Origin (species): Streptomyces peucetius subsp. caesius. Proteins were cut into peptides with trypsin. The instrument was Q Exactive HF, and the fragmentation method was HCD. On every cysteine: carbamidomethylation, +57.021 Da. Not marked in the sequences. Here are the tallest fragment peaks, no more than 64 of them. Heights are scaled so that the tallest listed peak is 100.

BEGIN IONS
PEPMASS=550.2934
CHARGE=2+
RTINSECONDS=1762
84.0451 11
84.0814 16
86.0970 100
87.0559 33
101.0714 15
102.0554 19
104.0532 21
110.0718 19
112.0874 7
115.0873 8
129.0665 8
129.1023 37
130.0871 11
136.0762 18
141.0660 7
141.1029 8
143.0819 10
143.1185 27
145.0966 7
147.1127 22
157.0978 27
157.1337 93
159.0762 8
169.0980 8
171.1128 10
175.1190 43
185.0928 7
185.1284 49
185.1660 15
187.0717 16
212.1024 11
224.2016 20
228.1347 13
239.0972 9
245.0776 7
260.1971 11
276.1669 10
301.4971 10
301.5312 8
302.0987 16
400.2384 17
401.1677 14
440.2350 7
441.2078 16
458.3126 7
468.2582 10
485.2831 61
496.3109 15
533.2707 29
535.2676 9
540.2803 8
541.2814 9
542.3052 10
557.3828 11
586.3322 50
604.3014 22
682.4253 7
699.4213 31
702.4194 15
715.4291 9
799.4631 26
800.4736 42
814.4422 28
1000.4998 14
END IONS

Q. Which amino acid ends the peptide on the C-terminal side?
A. It is arginine (R).

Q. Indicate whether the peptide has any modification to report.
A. Modifications to report: none.

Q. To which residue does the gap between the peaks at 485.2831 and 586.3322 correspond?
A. Difference 101.0491, in line with threonine (T) (residue mass 101.0477).

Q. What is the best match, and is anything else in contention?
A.
1. VGEDITPNVR (99%)

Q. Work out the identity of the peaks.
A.
86.0970 immonium L/I
485.2831 y4
586.3322 y5
175.1190 y1
129.1023 a2
87.0559 immonium N
699.4213 y6
814.4422 y7
157.0978 b2
102.0554 immonium E
302.0987 internal GED
1000.4998 y9
401.1677 b4
84.0451 immonium E-H2O
468.2582 y4-NH3
541.2814 prec-H2O++
112.0874 immonium R-NH3

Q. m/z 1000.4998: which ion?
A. Peak m/z 1000.4998 -> y9: the last 9 residues (GEDITPNVR), charge 1+.

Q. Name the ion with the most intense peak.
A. That's immonium L/I at m/z 86.0970, in other words the immonium ion of leucine or isoleucine.

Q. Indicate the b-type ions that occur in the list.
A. b2 and b4.

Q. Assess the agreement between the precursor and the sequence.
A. Since the calculated m/z is 550.2907, the error works out to +4.8 ppm.